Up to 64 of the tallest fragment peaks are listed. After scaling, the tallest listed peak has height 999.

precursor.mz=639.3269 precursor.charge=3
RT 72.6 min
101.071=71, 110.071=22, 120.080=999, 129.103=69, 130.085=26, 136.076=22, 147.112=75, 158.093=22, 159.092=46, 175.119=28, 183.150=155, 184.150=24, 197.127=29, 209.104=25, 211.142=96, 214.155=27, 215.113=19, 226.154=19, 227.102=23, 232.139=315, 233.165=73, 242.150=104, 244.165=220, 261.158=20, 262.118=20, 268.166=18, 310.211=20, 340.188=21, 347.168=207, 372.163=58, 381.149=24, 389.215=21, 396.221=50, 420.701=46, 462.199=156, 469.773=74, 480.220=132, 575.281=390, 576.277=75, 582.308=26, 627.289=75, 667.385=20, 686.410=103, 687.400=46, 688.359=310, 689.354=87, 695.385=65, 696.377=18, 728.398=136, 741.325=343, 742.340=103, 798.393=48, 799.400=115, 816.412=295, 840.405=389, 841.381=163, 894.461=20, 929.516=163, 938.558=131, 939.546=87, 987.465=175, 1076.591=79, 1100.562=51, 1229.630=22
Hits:
1) AHGDVFNVFLQILDDGR (prob. 99%)
PTMs: none
Formula: C86H130N24O26
Calculated monoisotopic mass: 1914.9588 Da
Cleavages seen: 14 of 16
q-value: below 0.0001
Labelled peaks:
m/z 175.119: y1
m/z 232.139: y2
m/z 347.168: y3
m/z 462.199: y4
m/z 575.281: y5
m/z 688.359: y6
m/z 816.412: y7
m/z 929.516: y8
m/z 1076.591: y9
m/z 209.104: b2
m/z 381.149: b4
m/z 480.220: b5
m/z 627.289: b6
m/z 741.325: b7
m/z 840.405: b8
m/z 420.701: b8++
m/z 987.465: b9
m/z 1100.562: b10
m/z 158.093: y1-NH3
m/z 215.113: y2-NH3
m/z 799.400: y7-NH3
m/z 214.155: internal LQ-CO
m/z 233.165: internal FL-CO
m/z 242.150: internal LQ
m/z 261.158: internal FL
m/z 262.118: internal FN
m/z 101.071: Imm-Q
m/z 110.071: Imm-H
m/z 120.080: Imm-F

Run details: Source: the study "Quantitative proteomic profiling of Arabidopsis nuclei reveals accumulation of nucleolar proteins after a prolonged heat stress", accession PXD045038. Sample origin: Arabidopsis thaliana. The sample: strain: Col-0; material: seedling nuclei; time: 15-day-old seedlings; medium: MS medium with 1% sucrose; extract: nuclear protein extract. Digestion protease: trypsin. The mass spectrometer was Q Exactive Plus.